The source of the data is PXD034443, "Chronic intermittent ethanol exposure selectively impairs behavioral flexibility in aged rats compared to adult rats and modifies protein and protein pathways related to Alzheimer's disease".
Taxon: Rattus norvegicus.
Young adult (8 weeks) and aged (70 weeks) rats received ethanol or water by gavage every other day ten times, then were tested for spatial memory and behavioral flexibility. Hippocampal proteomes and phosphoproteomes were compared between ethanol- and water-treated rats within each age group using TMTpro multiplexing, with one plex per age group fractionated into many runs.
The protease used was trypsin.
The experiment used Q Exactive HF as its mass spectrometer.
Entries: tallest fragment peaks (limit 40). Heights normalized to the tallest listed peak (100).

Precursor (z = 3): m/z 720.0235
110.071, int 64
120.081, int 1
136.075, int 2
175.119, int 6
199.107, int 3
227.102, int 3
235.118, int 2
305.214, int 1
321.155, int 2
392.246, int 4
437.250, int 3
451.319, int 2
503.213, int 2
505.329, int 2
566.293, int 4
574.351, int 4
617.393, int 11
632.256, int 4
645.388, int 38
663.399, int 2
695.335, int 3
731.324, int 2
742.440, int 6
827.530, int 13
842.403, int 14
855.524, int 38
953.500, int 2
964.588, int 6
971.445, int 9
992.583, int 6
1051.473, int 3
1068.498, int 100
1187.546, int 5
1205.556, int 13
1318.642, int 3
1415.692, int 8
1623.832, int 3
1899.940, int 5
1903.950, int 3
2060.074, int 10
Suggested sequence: (+304.21)-SLS(+79.97)APLHPEFEEVYR
ID confidence: 0.99
Could also be: none
Chemical formula: C89[13C]7H146N21[15N]2O31P
Monoisotopic mass: 2157.0468 Da
Error: +0.9 ppm
Backbone bonds with an ion: 12 of 14
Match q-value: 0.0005
Protein: Coiled-coil domain containing 92 (Ccdc92, A0ABK0LGU1)
Residues: 192-206
Taxon: Rattus norvegicus
Observed mass: 2157.049 Da
Residues whose order the peaks leave open: S3-A4, V13-Y14
Matched peaks:
175.119 → y1+
437.250 → y3+
566.293 → y4+
695.335 → y5+
842.403 → y6+
971.445 → y7+
1068.498 → y8+
1205.556 → y9+
1318.642 → y10+
1415.692 → y11+
392.246 → b1+
505.329 → b2+
953.500 → b6+
321.155 → y2-NH3+
1051.473 → y8-NH3+
1187.546 → y9-H2O+
574.351 → b3-H3PO4+
645.388 → b4-H3PO4+
742.440 → b5-H3PO4+
855.524 → b6-H3PO4+
992.583 → b7-H3PO4+
1623.832 → b12-H3PO4+
199.107 → internal PE-CO
227.102 → internal PE
235.118 → internal HP
503.213 → internal PEFE
632.256 → internal PEFEE
731.324 → internal PEFEEV
110.071 → Imm-H
120.081 → Imm-F
136.075 → Imm-Y
305.214 → tag ion